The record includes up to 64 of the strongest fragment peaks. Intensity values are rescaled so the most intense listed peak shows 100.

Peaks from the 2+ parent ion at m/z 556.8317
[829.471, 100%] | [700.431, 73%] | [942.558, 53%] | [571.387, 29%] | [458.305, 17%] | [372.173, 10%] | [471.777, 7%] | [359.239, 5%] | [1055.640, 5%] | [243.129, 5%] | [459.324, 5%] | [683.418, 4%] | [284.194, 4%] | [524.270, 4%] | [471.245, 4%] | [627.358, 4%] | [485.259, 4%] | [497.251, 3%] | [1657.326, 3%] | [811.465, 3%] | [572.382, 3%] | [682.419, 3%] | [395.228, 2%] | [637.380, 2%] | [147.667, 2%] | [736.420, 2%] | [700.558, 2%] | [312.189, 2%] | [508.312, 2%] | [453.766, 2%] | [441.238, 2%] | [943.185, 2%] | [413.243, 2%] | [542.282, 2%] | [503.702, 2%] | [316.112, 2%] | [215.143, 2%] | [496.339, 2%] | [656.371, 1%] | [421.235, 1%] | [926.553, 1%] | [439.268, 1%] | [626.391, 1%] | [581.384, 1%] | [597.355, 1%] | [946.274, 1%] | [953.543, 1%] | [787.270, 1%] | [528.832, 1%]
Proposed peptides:
1. GILEELVALR: 0.99
PTMs: none
Matched intensity: 84%
Bonds covered: 7 of 9
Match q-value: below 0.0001
Protein match: GTP cyclohydrolase II (PDIGIT_LOCUS6365, A0A9W4UE33)
Protein positions: 14-23
Protein's organism: Periconia digitata
Neutral mass: 1111.649 Da
Interpreted peaks: 359.239 = y3, 458.305 = y4, 571.387 = y5, 700.431 = y6, 829.471 = y7, 942.558 = y8, 471.777 = y8++, 1055.640 = y9, 284.194 = b3, 413.243 = b4, 542.282 = b5, 682.419 = y6-H2O, 811.465 = y7-H2O, 395.228 = b4-H2O, 524.270 = b5-H2O, 736.420 = b7-H2O, 372.173 = int LEE, 471.245 = int EELV, 485.259 = int ILEE

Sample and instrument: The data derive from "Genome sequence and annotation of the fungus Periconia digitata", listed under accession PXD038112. The material is from Periconia digitata. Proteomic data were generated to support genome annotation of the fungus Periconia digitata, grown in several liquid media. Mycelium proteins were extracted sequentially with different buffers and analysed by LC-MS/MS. Protease used: trypsin. For these measurements the instrument was timsTOF Pro.